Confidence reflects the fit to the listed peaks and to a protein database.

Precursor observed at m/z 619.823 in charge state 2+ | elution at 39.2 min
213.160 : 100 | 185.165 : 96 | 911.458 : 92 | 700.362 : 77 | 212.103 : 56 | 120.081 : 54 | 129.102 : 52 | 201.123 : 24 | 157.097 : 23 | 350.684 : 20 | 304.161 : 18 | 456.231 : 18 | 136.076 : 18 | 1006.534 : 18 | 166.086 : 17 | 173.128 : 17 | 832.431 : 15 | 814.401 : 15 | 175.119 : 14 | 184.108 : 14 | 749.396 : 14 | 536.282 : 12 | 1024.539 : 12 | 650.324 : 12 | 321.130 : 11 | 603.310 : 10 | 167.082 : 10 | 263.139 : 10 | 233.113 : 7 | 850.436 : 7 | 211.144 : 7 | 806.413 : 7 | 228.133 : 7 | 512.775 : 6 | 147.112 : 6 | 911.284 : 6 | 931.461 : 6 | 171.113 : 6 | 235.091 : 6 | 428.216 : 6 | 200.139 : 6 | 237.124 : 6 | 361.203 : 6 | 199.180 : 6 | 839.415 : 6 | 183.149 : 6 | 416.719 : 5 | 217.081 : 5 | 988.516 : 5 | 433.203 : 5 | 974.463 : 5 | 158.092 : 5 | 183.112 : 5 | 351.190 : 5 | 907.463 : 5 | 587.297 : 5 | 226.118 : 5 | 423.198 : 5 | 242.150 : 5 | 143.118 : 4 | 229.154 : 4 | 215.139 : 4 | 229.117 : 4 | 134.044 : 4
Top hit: GLDHLNVTVGVD
Probability correct: 0.90
Mods: none | Matched intensity: 11% | Bond coverage: 8 of 11 | Specificity: one end was not made by the enzyme
Annotation: y1 +D 134.044 | y2 +V 233.113 | b2 +GL 171.113 | b4 +DH 423.198 | b5 +L 536.282 | b6 +N 650.324 | b7 +V 749.396 | b8 +T 850.436 | b10 +VG 1006.534 | b8-H2O 832.431 | b8-H2O²⁺ 416.719 | b10-H2O 988.516 | a2 143.118

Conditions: The sample material stems from Mus musculus. Sample details: material: kidney mitochondrial membranes; genotype: Ndufs4 knockout (-/-); health: Leigh syndrome model; time: age 4-5 weeks. Protein digestion was performed with trypsin. Instrument: Q Exactive HF (fragmentation by HCD).